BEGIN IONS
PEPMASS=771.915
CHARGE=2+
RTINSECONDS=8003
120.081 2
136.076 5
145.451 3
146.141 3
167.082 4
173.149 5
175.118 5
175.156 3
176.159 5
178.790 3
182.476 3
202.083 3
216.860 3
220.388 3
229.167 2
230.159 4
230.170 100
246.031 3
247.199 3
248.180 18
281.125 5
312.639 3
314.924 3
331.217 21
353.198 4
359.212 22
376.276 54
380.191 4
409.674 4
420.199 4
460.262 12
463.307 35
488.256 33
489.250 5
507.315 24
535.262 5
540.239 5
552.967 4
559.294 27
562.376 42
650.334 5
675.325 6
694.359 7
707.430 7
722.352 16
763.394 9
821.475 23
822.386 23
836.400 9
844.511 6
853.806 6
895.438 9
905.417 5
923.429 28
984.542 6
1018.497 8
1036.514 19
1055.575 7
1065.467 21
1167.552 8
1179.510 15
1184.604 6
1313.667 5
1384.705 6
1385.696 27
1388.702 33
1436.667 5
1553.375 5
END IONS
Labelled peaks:
* 376.28 = y1
* 507.32 = y2
* 707.43 = y4
* 821.48 = y5
* 984.54 = y6
* 1055.58 = y7
* 359.21 = b1
* 488.26 = b2
* 559.29 = b3
* 722.35 = b4
* 836.40 = b5
* 923.43 = b6
* 1036.51 = b7
* 1167.55 = b8
* 905.42 = b6-H2O
* 1018.50 = b7-H2O
* 331.22 = a1
* 460.26 = a2
* 694.36 = a4
* 895.44 = a6
* 763.39 = p-NH3^2+
* 202.08 = int. NS
* 136.08 = Y immonium
* 230.17 = tag ion
Plausible peptides:
* (+229.16)-EEAYNSLMK(+229.16) (very strong)
Modifications: a TMT 6/10/11-plex tag on the N-terminus and a TMT 6/10/11-plex tag on K9
Formula: C62[13C]8H113N13[15N]2O21S
Calculated mass: 1541.8165 Da
Share of listed intensity explained: 56%
Backbone bonds with an ion: 8 of 8
Observed mass: 1541.815 Da
Order taken from the database: none

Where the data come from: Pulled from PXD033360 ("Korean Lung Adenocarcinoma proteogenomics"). Taxonomy: Homo sapiens. Sample details: material: lung tissue; clinical group: never-smoker lung adenocarcinoma without EGFR or ALK alteration; extract: tryptic peptides, high-pH reversed-phase fraction, global proteome; fraction: 13. The peptides result from digestion with trypsin. These are HCD spectra acquired on Q Exactive.